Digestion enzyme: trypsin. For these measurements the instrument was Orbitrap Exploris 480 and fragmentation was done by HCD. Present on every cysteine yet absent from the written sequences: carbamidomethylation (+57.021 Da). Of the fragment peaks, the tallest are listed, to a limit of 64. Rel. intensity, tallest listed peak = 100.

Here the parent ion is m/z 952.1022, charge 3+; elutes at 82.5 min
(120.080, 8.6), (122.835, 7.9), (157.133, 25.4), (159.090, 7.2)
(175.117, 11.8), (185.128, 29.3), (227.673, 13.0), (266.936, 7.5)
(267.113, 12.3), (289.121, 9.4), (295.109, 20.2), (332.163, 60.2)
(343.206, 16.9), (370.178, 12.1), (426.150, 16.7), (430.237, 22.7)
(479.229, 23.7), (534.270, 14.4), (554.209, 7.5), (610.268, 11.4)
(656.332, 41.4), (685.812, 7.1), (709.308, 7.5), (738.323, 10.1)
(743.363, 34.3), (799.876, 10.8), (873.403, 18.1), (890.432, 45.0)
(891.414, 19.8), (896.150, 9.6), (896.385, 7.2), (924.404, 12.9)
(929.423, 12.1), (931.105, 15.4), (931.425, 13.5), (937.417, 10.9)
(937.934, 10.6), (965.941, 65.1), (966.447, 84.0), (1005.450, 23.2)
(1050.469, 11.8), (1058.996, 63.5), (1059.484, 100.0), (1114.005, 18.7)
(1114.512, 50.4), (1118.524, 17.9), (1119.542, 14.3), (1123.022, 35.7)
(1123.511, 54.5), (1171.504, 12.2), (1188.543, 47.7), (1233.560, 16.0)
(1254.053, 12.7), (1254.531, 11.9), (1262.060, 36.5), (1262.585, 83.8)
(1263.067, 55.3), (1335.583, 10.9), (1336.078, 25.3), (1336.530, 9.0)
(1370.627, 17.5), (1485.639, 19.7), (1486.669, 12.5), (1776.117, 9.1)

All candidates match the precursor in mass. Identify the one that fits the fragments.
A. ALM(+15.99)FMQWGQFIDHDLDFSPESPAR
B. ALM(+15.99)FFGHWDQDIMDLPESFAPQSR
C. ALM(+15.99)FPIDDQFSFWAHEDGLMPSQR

A, sequence ALM(+15.99)FMQWGQFIDHDLDFSPESPAR. Matched b and y ions by option: 25 for A, 7 for B and 7 for C.

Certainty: 0.99
Annotation: 966.45 [y17++ isotope]; 965.94 [y17++]; 1059.00 [y18++]; 332.16 [b3+]; 1114.51 [y19-NH3++]; 1188.54 [y20++]; 890.43 [y8+]; 656.33 [y6+]; 1262.06 [y21++]; 1123.02 [y19++]; 743.36 [y7+]; 185.13 [b2+]; 157.13 [a2+]; 1336.08 [y22++ isotope]; 479.23 [b4+]; 1005.45 [y9+]; 430.24 [y4+]; 295.11 [internal-M(+15.99)F]; 1485.64 [y13+]; 1114.01 [y19-H2O++]; 873.40 [y15++]; 1118.52 [y10+]; 1370.63 [y12+]; 343.21 [y3+]; 426.15 [internal-M(+15.99)FM]; 1233.56 [y11+]; 924.40 [b7+]; 267.11 [internal-M(+15.99)F-CO]; 1050.47 [y18-NH3++]; 175.12 [y1+]; 610.27 [b5+]; 1335.58 [y22++]; 937.42 [y16++]; 799.88 [y14++]; 738.32 [b6+]; 120.08 [imm. F]; 554.21 [internal-M(+15.99)FMQ]; 159.09 [imm. W]; 685.81 [y12++]